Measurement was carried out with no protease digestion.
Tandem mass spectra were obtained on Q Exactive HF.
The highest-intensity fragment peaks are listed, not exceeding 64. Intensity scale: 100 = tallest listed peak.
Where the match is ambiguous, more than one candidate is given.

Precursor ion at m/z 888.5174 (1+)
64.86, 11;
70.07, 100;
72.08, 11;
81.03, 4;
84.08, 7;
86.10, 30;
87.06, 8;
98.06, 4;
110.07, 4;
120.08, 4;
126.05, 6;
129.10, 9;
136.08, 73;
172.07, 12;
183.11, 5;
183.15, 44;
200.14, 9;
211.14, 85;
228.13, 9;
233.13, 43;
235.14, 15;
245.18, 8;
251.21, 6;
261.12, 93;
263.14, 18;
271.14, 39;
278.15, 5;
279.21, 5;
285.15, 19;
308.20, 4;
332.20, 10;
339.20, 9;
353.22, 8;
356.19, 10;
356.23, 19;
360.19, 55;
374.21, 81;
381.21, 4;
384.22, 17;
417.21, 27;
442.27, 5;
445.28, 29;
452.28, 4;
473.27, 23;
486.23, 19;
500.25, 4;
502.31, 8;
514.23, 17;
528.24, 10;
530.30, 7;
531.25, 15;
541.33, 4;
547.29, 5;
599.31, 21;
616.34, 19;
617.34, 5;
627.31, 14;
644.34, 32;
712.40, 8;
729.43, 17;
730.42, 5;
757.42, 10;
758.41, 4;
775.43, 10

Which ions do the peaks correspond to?
245.18 y(2) +LI, 775.43 y(7), 211.14 b(2) +LP, 374.21 b(3) +Y, 473.27 b(4) +V, 644.34 b(6) +GN, 757.42 b(7) +L, 758.41 y(7)-17, 627.31 b(6)-17, 183.15 a(2), 445.28 a(4), 616.34 a(6), 729.43 a(7), 172.07 internal-GN, 200.14 internal-NL-28, 228.13 internal-NL, 233.13 internal-PY-28, 235.14 internal-YV-28, 261.12 internal-PY, 263.14 internal-YV, 271.14 internal-VGN, 285.15 internal-GNL, 360.19 internal-PYV, 384.22 internal-VGNL, 417.21 internal-PYVG, 531.25 internal-PYVGN, 70.07 imm(P), 72.08 imm(V), 86.10 imm(L/I), 87.06 imm(N), 136.08 imm(Y)

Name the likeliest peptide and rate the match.
LPYVGNLI, probability 99%

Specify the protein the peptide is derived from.
E3 ubiquitin-protein ligase UBR4 (UBR4, Q5T4S7), residues 4206 to 4213.

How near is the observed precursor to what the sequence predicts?
The error is -1.7 ppm relative to the theoretical m/z of 888.5189.